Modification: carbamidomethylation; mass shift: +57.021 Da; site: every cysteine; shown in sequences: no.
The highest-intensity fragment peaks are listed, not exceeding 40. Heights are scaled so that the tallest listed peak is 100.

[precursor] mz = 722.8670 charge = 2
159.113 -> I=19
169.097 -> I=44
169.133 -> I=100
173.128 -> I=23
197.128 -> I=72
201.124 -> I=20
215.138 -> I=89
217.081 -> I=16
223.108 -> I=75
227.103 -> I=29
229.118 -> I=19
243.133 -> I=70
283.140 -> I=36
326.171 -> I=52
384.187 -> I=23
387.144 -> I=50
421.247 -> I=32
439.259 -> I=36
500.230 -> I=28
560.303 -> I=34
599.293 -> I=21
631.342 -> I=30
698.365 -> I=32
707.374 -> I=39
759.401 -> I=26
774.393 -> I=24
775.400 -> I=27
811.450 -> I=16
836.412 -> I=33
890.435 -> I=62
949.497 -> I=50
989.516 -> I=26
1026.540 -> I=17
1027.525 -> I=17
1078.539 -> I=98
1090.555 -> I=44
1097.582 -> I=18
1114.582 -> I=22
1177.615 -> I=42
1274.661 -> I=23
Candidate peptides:
  SYPANTIVVLHAC [0.98]
PTMs: only the fixed ones; Mass error: +1.0 ppm; Matched intensity: 17%; Bond coverage: 7 of 12; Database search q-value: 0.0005; Protein: Aminotransferase (tyrB, Q1LPM2); Position in protein: 170-182; Species: Cupriavidus metallidurans; Observed mass: 1443.719 Da; Order not fixed by the main ion series: S1-P3, N5-T6, H11-C13
Peaks accounted for:
m/z 223.108: a2
m/z 387.144: y3
m/z 500.230: y4
m/z 599.293: y5
m/z 698.365: y6
m/z 811.450: y7
m/z 1026.540: y9
m/z 1097.582: y10

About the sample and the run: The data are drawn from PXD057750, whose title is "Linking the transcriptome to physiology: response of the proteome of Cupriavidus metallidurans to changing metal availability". Source species: Cupriavidus metallidurans CH34. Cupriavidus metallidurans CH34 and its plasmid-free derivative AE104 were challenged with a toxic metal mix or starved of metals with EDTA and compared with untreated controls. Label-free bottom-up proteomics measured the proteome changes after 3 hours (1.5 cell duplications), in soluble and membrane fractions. Experimental condition: medium: Tris-buffered mineral salt medium with sodium gluconate. For digestion, trypsin was used. Run on Orbitrap Exploris 480, fragmented with HCD.